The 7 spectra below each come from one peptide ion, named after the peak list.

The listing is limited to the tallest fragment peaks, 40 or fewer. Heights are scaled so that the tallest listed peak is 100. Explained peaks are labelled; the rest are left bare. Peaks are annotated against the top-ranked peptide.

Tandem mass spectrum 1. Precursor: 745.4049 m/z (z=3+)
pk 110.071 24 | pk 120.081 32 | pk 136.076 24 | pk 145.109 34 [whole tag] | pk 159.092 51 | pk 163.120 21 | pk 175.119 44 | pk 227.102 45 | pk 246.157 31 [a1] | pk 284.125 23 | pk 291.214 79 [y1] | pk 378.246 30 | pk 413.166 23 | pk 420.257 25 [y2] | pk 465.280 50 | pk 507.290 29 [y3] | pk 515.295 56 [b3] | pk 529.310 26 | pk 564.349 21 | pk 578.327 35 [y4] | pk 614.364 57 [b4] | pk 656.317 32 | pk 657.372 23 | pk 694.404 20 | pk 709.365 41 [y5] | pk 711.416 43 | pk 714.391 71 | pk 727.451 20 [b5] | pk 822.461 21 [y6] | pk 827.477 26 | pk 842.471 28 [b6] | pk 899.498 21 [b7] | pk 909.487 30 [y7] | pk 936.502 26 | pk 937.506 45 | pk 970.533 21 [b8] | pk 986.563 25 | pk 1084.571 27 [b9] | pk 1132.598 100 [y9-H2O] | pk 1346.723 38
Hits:
1. [+144.1021]-ELQVLDGANIQSIMASEK[+144.1021] 0.99
PTMs: an iTRAQ 4-plex tag on the N-terminus and an iTRAQ 4-plex tag on K18
Explained intensity: 46%
Measured neutral mass: 2233.193 Da

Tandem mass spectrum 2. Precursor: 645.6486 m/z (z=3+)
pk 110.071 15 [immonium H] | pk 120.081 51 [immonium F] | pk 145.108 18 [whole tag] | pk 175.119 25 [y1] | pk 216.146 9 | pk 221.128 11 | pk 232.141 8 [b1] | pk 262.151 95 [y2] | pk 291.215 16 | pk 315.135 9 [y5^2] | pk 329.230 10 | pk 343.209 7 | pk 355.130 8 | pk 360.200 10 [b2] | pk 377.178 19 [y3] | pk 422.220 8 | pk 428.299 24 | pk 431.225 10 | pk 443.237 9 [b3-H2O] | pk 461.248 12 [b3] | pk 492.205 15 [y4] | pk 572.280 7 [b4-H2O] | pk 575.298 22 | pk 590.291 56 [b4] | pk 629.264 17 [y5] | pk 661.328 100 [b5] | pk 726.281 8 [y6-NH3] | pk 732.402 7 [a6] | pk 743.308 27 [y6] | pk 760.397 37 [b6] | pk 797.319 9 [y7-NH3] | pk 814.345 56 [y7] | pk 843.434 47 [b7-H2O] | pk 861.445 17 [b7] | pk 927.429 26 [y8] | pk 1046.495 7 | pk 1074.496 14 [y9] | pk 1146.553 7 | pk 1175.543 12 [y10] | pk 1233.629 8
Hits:
1. [+144.1021]-SQTEAVTFLANHDDSR 0.99
PTMs: an iTRAQ 4-plex tag on the N-terminus
Explained intensity: 83%
Measured neutral mass: 1933.924 Da

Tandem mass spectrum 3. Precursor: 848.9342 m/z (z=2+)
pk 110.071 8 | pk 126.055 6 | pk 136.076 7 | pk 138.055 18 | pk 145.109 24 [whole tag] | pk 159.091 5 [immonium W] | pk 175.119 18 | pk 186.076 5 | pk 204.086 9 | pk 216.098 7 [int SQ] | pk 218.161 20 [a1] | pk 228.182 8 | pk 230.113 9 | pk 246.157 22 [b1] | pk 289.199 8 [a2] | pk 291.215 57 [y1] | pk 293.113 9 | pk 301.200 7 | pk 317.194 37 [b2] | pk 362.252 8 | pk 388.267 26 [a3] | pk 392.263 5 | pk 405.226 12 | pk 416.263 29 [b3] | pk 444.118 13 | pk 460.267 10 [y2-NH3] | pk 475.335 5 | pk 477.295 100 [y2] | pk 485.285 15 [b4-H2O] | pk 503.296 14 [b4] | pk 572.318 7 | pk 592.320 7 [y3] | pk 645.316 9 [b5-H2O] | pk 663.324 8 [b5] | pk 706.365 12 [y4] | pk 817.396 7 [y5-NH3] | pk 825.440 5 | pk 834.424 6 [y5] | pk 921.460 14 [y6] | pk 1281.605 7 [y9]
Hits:
1. [+144.1021]-TAVSC[+57.0215]LSQNDWK[+144.1021] 0.99
PTMs: an iTRAQ 4-plex tag on the N-terminus, carbamidomethylation on C5 and an iTRAQ 4-plex tag on K12
Explained intensity: 74%
Measured neutral mass: 1695.854 Da

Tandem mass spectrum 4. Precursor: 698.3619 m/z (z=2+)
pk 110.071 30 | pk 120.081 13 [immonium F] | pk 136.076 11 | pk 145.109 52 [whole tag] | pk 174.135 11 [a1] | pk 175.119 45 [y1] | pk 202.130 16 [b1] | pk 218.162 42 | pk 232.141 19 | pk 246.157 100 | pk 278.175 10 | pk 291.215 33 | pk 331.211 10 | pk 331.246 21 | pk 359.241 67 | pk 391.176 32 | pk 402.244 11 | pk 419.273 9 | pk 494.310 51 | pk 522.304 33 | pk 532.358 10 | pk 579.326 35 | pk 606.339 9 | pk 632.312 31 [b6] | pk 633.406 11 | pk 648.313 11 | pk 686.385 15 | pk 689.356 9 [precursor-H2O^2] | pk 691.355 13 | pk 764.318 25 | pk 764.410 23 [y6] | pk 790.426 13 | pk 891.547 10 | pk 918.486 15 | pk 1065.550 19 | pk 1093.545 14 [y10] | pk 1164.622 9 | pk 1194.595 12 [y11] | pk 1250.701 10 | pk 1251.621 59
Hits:
1. [+144.1021]-GTGGTNPMTFLR 0.90
PTMs: an iTRAQ 4-plex tag on the N-terminus
Explained intensity: 23%
Measured neutral mass: 1394.709 Da

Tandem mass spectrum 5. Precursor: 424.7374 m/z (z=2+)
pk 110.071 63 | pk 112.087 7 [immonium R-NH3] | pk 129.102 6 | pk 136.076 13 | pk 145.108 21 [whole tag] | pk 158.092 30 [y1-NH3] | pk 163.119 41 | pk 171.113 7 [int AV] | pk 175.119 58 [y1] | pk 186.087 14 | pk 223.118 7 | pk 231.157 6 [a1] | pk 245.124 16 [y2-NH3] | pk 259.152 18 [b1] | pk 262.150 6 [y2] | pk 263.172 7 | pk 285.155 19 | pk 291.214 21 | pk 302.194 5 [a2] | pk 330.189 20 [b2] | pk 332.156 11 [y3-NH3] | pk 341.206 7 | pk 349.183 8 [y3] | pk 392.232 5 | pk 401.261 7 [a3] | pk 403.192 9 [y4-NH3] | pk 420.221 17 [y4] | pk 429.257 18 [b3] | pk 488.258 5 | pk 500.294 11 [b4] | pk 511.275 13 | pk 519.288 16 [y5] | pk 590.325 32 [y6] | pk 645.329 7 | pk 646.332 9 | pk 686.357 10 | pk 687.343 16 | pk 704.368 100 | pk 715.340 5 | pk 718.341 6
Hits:
1. [+144.1021]-NAVASSR 0.99
PTMs: an iTRAQ 4-plex tag on the N-terminus
Explained intensity: 46%
Measured neutral mass: 847.460 Da

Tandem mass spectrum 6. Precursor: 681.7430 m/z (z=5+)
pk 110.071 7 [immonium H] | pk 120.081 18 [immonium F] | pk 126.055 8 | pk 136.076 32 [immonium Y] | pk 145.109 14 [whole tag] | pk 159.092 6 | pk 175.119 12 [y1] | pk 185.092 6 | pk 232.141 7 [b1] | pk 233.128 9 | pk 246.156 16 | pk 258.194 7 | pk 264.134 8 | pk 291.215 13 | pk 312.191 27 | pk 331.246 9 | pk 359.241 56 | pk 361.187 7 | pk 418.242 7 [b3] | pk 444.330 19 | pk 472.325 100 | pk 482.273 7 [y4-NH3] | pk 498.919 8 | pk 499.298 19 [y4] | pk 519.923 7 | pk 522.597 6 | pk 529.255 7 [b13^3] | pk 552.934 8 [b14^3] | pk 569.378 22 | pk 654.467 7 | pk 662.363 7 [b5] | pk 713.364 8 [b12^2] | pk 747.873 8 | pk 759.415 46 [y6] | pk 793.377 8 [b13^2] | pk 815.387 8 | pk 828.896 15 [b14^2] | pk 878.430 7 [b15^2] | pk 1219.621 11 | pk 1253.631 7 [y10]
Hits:
1. [+144.1021]-SVSPFGHRPGMQC[+57.0215]AVTTPPPSFYPYPNLR 0.90
PTMs: an iTRAQ 4-plex tag on the N-terminus and carbamidomethylation on C13
Explained intensity: 39%
Measured neutral mass: 3403.679 Da

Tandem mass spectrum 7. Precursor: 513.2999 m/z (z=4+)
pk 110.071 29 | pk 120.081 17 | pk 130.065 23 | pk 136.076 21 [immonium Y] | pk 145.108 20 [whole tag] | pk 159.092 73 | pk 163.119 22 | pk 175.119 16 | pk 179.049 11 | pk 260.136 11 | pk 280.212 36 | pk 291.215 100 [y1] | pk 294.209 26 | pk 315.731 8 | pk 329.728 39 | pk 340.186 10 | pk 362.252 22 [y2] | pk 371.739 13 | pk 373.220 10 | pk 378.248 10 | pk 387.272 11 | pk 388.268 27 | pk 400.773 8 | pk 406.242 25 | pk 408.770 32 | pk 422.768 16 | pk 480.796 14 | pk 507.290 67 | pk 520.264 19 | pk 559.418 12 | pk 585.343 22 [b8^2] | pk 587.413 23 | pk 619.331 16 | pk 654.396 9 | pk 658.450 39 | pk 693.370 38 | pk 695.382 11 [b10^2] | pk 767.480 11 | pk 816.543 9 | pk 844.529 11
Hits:
1. [+144.1021]-EAVK[+144.1021]PLQDYGISVAK[+144.1021] 0.90
PTMs: an iTRAQ 4-plex tag on the N-terminus, an iTRAQ 4-plex tag on K4 and an iTRAQ 4-plex tag on K15
Explained intensity: 21%
Measured neutral mass: 2049.170 Da

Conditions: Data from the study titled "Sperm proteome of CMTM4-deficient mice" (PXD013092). Sample from Mus musculus. Conditions of this sample: material: sperm; itraq mix: Cmtm4 knockout and wild type. Enzyme used for proteolysis: trypsin. Note that the instrument was Q Exactive.